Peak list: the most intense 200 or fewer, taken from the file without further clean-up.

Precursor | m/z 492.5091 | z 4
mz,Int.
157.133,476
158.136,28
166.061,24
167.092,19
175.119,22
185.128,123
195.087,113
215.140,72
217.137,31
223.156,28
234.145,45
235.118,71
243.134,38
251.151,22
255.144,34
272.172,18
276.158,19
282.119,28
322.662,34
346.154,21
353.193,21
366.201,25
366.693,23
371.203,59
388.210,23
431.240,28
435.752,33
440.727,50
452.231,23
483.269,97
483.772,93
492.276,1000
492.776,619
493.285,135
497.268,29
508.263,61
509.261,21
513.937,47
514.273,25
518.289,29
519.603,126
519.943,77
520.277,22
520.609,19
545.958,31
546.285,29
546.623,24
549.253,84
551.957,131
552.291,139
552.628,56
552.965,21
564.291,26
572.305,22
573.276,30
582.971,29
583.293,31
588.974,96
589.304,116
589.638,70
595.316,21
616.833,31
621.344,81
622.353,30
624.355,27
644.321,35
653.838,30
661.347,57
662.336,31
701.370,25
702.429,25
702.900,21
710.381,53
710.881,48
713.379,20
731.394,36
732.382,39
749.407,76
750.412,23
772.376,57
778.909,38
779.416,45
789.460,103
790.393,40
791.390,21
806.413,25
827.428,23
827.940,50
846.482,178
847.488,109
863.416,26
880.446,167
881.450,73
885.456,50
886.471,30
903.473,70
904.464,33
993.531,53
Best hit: ALEPHINAQIMQLHHSK - 99%
Molecular formula: C86H139N27O24S
Error: -6.8 ppm
Explained intensity: 38%
Cleavages seen: 13 of 16
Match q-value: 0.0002
Neutral mass: 1966.007 Da
Specificity: one end was not made by the enzyme
Explained peaks: a2+ at 157.13; a2+ 13C at 158.14; b2+ at 185.13; int(LE-CO) at 215.14; int(HI-CO) at 223.16; y2+ at 234.15; int(PH) at 235.12; int(LE) at 243.13; int(HI) at 251.15; y3-H2O+ at 353.19; y6-H2O++ at 366.20; y6-NH3++ at 366.69; y3+ at 371.20; b7++ at 388.21; y7++ at 440.73; y8++ at 497.27; y4+ at 508.26; y4+ 13C at 509.26; y13+++ at 519.60; y14+++ at 551.96; y14+++ 13C at 552.29; y14+++ 13C2 at 552.63; y14+++ 13C3 at 552.97; y5+ at 621.34; y5+ 13C at 622.35; y11++ at 653.84; y12-H2O++ at 701.37; y12++ at 710.38; y12++ 13C at 710.88; y6-H2O+ at 731.39; y6-NH3+ at 732.38; y6+ at 749.41; y6+ 13C at 750.41; y13++ at 778.91; y13++ 13C at 779.42; y14++ at 827.43; y7-NH3+ at 863.42; y7+ at 880.45; y7+ 13C at 881.45; y8+ at 993.53

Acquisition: Derived from Cricetulus griseus. Sample conditions: strain: CHO-K1 (monoclonal antibody producing); material: cells; medium: SFM-II; treatment: 37 °C (no shift). Digest: trypsin. Note that the data were acquired on Orbitrap Eclipse with HCD fragmentation.